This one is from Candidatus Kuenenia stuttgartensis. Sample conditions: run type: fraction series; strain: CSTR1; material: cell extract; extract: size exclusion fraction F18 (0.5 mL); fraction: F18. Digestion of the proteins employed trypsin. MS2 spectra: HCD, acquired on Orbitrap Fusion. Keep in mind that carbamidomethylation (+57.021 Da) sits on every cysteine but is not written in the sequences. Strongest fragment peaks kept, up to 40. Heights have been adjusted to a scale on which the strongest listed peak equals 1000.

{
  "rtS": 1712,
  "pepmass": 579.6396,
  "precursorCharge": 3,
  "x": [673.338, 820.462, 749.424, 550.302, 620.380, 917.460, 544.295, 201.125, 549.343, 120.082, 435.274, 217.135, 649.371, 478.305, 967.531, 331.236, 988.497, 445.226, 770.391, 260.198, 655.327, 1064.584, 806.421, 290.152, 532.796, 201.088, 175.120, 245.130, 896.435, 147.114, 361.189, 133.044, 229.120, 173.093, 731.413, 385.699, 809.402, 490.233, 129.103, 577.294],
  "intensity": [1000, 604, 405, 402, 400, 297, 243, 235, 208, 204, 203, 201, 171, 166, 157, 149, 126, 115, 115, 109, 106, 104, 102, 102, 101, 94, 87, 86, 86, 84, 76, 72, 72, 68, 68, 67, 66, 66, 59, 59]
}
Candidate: KGQMVEPFAEAAFALK, 99%
Modified residues: none | Calculated monoisotopic mass: 1735.8967 Da | Bonds covered: 12 of 15 | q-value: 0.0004 | Protein match: peptidylprolyl isomerase (surA, Q1PW67) | Residues whose order the peaks leave open: K1-M4
Identified fragments:
- 120.082: immonium F
- 129.103: y(1)-H2O
- 147.114: y(1)
- 173.093: int(AE-CO)
- 201.088: int(AE)
- 201.125: int(VE-CO)
- 217.135: int(PF-CO)
- 229.120: int(VE)
- 245.130: int(PF)
- 260.198: y(2)
- 290.152: int(AAF)
- 331.236: y(3)
- 361.189: int(AAFA)
- 385.699: b(7)++
- 445.226: b(4)
- 478.305: y(4)
- 532.796: y(10)++
- 544.295: b(5)
- 549.343: y(5)
- 620.380: y(6)
- 655.327: b(6)-H2O
- 673.338: b(6)
- 731.413: y(7)-H2O
- 749.424: y(7)
- 770.391: b(7)
- 820.462: y(8)
- 917.460: b(8)
- 967.531: y(9)
- 988.497: b(9)
- 1064.584: y(10)